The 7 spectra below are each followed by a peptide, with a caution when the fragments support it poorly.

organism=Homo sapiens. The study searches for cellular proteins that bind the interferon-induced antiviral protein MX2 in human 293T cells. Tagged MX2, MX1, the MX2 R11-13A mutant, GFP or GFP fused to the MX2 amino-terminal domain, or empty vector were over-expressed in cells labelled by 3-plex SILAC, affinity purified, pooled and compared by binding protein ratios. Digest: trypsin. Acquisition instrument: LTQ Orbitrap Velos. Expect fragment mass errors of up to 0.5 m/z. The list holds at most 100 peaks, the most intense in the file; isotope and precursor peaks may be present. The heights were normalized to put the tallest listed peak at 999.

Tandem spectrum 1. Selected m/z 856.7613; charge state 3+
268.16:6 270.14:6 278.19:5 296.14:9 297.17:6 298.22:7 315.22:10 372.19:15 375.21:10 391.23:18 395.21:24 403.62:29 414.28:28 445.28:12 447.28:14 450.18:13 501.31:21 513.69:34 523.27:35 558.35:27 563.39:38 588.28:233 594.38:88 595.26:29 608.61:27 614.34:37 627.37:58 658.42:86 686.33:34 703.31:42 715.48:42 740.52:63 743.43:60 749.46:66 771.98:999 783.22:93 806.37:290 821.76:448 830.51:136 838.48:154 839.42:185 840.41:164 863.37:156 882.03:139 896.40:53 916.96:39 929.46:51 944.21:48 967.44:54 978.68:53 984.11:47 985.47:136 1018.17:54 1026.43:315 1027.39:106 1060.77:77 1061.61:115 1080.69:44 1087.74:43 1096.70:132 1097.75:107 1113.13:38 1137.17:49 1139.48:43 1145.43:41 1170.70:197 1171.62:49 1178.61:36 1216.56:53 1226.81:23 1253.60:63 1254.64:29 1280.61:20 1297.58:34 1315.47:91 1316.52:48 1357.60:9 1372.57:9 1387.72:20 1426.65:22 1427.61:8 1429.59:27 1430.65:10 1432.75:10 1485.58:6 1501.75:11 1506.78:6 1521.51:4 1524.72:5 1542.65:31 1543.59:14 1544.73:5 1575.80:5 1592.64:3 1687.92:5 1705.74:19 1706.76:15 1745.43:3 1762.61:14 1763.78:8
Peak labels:
y3: 395.21
y4: 523.27
y5: 594.38
y7: 806.37
y7++: 403.62
y8: 863.37
y9: 1026.43
y9++: 513.69
y10: 1139.48
y11: 1253.60
y11++: 627.37
b4: 414.28
b5: 501.31
b6: 614.34
b7: 743.43
b9: 985.47
b10: 1145.43
b11: 1216.56
b12: 1315.47
b12++: 658.42
b13: 1429.59
b14: 1542.65
b14++: 771.98
b16++: 882.03
b21++: 1137.17
y13-H2O++: 703.31
b9-H2O: 967.44
b12-H2O: 1297.58
y5 13C: 595.26
y9 13C: 1027.39
y11 13C: 1254.64
b12 13C: 1316.52
b13 13C: 1430.65
b14 13C: 1543.59
Best candidate: ITAQSIEELC[+57.0215]AVNLYGPDAQVDR[+6.0201] (near certain, 99%)
Intensity explained: 50%; Precursor neutral mass: 2567.262 Da

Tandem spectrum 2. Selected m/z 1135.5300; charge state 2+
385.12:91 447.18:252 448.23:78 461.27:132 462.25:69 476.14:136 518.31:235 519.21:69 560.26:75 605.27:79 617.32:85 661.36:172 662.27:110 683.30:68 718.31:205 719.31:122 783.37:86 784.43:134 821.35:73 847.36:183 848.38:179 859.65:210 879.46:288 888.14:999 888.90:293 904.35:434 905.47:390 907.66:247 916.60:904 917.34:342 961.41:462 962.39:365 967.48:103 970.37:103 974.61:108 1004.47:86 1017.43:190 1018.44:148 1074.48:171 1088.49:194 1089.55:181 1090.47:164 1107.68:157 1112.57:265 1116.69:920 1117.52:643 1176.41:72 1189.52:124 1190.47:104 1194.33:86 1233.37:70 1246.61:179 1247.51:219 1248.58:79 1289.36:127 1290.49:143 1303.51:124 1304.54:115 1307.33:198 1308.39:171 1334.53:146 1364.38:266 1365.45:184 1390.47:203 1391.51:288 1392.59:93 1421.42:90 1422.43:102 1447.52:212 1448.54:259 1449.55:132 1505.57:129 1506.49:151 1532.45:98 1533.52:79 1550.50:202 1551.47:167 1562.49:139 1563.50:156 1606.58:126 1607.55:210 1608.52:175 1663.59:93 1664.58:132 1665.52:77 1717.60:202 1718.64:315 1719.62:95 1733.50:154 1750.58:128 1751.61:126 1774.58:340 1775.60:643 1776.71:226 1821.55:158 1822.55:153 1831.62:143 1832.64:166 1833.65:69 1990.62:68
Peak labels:
y9++: 560.26
y10: 1233.37
y10++: 617.32
y13: 1664.58
b5: 605.27
b6-H2O: 718.31
b7-H2O: 904.35
b10-H2O: 1246.61
b10-NH3: 1247.51
y4 or b4: 518.31
b10-NH3 13C: 1248.58
y13 13C: 1665.52
Best candidate: LEFQSMWNDLKNMNLEEK at M+1 (long shot, 25%)
Precursor neutral mass: 2269.045 Da (M+1 peak)

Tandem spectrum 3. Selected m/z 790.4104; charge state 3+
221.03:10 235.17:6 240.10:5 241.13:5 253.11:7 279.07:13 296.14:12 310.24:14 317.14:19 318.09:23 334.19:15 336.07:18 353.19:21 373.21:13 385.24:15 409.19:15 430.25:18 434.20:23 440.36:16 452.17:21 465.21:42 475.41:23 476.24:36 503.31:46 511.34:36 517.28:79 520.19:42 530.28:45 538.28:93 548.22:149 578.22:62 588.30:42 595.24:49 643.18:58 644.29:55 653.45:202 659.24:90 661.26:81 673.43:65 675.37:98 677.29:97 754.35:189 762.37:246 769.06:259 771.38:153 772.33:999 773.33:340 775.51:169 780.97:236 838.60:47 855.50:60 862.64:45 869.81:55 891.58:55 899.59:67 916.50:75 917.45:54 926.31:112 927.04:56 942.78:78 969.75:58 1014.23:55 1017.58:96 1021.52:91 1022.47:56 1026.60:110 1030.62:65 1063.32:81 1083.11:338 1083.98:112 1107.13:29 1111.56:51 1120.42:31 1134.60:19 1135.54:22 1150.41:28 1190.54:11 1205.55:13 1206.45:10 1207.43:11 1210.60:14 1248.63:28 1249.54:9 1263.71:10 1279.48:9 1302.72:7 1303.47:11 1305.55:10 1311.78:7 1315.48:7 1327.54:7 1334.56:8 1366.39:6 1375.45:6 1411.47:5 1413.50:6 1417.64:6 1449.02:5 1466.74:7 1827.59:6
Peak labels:
y5: 517.28
y6: 588.30
y7: 659.24
y9: 916.50
y10: 1063.32
y11: 1134.60
y12: 1248.63
b10: 1021.52
b10++: 511.34
b11: 1120.42
b13++: 653.45
b16++: 855.50
b18++: 926.31
b20++: 1026.60
b21++: 1083.11
b22++: 1111.56
y8-NH3: 771.38
y22-H2O++: 1107.13
b20-H2O++: 1017.58
a7: 754.35
b10 13C: 1022.47
y12 13C: 1249.54
Best candidate: HLVM[+15.9949]GDIPAAVNAFQEAASLLGK at M+1 (likely, 80%); alternatively HLVM[+15.9949]GDIPAAVN[+0.9840]AFQEAASLLGK (long shot, 5%)
Precursor neutral mass: 2368.209 Da (M+1 peak)

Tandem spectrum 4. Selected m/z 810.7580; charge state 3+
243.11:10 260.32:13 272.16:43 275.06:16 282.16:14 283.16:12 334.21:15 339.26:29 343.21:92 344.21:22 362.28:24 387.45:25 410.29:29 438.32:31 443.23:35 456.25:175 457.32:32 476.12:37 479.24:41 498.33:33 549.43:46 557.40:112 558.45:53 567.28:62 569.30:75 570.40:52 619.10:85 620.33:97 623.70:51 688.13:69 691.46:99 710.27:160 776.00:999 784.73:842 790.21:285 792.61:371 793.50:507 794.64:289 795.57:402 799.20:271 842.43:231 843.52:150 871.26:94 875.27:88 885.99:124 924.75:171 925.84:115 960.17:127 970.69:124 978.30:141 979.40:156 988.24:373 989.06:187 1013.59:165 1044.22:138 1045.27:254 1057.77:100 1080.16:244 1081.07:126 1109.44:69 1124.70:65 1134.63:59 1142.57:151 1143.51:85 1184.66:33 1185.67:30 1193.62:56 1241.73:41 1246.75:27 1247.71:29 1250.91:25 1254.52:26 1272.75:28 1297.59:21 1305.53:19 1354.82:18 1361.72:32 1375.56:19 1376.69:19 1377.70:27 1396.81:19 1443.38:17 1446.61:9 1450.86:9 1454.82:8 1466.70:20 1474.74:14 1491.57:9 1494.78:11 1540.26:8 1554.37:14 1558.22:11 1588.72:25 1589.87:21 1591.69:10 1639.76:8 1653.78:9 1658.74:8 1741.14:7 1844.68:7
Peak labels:
y2: 272.16
y3: 343.21
y4: 456.25
y5: 569.30
y7: 842.43
y10: 1184.66
y11: 1297.59
y17++: 978.30
b5: 476.12
b11++: 567.28
b12: 1246.75
b15: 1588.72
b18++: 988.24
b20++: 1080.16
y4-H2O: 438.32
b16++ or y15-H2O++: 875.27
b18-H2O++ or b18-NH3++: 979.40
y4 13C: 457.32
y7 13C: 843.52
y10 13C: 1185.67
b15 13C: 1589.87
Best candidate: GLM[+15.9949]GTSTVEQLLENVC[+57.0215]LLLASR[+10.0083] (very likely, 90%)
Intensity explained: 21%; Precursor neutral mass: 2429.252 Da

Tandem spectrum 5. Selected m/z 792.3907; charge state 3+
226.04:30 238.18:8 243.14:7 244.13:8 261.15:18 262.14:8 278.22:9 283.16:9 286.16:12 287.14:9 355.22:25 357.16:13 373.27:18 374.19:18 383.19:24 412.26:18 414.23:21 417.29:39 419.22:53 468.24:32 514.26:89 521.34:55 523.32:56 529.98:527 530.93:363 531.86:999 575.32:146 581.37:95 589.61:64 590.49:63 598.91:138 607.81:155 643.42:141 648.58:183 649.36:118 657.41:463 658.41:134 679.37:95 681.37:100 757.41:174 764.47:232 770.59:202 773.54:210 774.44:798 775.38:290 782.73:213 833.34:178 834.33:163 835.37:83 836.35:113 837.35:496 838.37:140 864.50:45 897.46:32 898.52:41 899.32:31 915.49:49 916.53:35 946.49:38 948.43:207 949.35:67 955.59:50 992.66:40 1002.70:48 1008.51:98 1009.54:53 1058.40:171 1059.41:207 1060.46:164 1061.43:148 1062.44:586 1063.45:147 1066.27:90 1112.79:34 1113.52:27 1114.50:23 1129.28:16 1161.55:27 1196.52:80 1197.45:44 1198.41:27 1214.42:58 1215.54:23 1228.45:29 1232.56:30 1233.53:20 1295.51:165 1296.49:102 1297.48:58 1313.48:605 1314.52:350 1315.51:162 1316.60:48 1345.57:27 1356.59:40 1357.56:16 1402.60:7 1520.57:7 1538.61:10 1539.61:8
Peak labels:
y8: 837.35
y8++: 419.22
y10: 1062.44
y10++: 531.86
y11: 1161.55
y11++: 581.37
y13++: 681.37
y19++: 1066.27
b7: 915.49
b10: 1214.42
b10++: 607.81
b11: 1313.48
b11++: 657.41
b13: 1538.61
y9-NH3: 948.43
b2-H2O: 226.04
b10-H2O: 1196.52
b10-H2O++: 598.91
b11-H2O: 1295.51
b11-H2O++ or b11-NH3++: 648.58
y8 13C: 838.37
b7 13C: 916.53
y9-NH3 13C: 949.35
y10 13C: 1063.45
b10 13C: 1215.54
b11-H2O 13C: 1296.49
b11 13C: 1314.52
b13 13C: 1539.61
Best candidate: ENFC[+57.0215]NIHVSLVPQPSSTGEQK[+4.0251] (very likely, 90%)
Intensity explained: 45%; Precursor neutral mass: 2374.150 Da

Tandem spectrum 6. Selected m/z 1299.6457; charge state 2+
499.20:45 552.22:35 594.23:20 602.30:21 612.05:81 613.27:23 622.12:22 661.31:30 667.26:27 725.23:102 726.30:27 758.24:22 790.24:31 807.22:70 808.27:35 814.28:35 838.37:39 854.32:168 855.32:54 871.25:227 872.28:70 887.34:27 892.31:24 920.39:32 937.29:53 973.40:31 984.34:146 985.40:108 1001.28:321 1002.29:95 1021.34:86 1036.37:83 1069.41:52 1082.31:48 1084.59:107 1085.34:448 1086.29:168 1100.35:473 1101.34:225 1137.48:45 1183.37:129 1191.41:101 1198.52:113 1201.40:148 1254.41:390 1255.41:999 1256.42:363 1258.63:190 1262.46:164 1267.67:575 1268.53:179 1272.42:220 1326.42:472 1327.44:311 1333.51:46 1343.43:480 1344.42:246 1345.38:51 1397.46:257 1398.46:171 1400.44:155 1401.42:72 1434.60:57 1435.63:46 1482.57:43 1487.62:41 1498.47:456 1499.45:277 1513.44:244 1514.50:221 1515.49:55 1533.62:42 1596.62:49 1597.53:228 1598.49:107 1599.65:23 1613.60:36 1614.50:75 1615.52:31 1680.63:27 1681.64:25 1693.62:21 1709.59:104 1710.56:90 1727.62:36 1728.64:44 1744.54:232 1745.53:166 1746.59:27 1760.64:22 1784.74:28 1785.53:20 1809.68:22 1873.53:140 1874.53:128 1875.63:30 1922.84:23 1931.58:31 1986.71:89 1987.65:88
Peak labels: no assignments
Best candidate: not identified
Precursor neutral mass: 2597.277 Da

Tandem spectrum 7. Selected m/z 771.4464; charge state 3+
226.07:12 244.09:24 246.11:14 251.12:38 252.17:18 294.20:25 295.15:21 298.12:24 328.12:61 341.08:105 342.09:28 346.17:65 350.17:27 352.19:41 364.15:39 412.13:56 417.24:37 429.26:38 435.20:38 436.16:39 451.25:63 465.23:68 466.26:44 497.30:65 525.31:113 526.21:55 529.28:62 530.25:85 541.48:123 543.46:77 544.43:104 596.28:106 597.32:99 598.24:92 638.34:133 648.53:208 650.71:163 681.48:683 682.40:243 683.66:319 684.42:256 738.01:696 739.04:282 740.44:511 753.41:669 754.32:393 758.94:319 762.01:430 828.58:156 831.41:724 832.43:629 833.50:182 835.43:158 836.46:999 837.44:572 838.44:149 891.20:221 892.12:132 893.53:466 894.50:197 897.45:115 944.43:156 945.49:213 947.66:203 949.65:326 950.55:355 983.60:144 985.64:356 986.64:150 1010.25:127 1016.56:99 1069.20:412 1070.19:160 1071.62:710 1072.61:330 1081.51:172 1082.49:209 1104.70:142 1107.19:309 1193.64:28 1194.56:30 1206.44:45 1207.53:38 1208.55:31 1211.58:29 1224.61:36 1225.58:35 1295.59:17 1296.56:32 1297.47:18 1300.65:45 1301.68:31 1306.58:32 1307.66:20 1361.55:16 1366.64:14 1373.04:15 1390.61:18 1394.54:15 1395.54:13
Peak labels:
y9: 945.49
y10: 1081.51
y10++: 541.48
y13++: 738.01
y14+++: 530.25
y17++: 944.43
y20++: 1107.19
b15-H2O++: 828.58
b18-H2O++: 985.64
a5: 497.30
y5 or b5: 525.31
Best candidate: VQVVVTVLDYDK[+8.0142]LGK[+8.0142]NEAIGK[+8.0142] (toss-up, 40%)
Precursor neutral mass: 2311.317 Da